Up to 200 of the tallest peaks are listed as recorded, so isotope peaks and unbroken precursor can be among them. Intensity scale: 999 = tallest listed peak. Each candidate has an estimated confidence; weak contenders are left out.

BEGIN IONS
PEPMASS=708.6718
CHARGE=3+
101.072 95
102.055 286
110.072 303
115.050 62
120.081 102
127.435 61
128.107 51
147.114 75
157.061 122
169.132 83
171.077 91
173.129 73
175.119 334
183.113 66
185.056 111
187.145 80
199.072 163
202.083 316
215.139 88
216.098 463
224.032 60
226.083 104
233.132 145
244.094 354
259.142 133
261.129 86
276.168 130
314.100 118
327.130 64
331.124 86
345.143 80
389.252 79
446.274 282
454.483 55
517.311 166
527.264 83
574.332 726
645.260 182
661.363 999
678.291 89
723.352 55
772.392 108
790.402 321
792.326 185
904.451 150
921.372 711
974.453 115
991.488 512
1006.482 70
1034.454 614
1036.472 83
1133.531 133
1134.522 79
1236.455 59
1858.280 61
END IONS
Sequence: (cam)-GETYHFELVSNESGAGITR
Assignment confidence: 0.85
Alternatives: none
PTMs: carbamidomethylation on the N-terminus
Chemical formula: C91H138N26O33
Calculated mass: 2122.9920 Da
Matched intensity: 81%
Protein match: 6,7-dimethyl-8-ribityllumazine synthase (ribH, Q0K7T9)
Protein positions: 86-104
Order taken from the database: Y4-H5
Peak identities:
m/z 175.119: y(1)
m/z 276.168: y(2)
m/z 389.252: y(3)
m/z 446.274: y(4)
m/z 517.311: y(5)
m/z 574.332: y(6)
m/z 661.363: y(7)
m/z 790.402: y(8)
m/z 904.451: y(9)
m/z 991.488: y(10)
m/z 115.050: b(1)
m/z 244.094: b(2)
m/z 345.143: b(3)
m/z 645.260: b(5)
m/z 792.326: b(6)
m/z 921.372: b(7)
m/z 1034.454: b(8)
m/z 1133.531: b(9)
m/z 259.142: y(2)-NH3
m/z 772.392: y(8)-H2O
m/z 974.453: y(10)-NH3
m/z 226.083: b(2)-H2O
m/z 327.130: b(3)-H2O
m/z 216.098: a(2)
m/z 187.145: internal IT-CO
m/z 202.083: internal SN
m/z 215.139: internal IT
m/z 331.124: internal SNE
m/z 527.264: internal HFEL
m/z 102.055: imm E
m/z 110.072: imm H
m/z 120.081: imm F

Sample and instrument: Sample origin: Cupriavidus necator H16. The sample: strain: Re2058/pCB113 (derived from H16); material: promoter pull-down eluate from crude protein extract; medium: mineral salts medium with canola oil and urea; treatment: promoter DNA pull-down. Protein digestion was performed with trypsin. Instrument of acquisition: Q Exactive HF. Charge deconvolution was applied to those fragments whose charge was readable.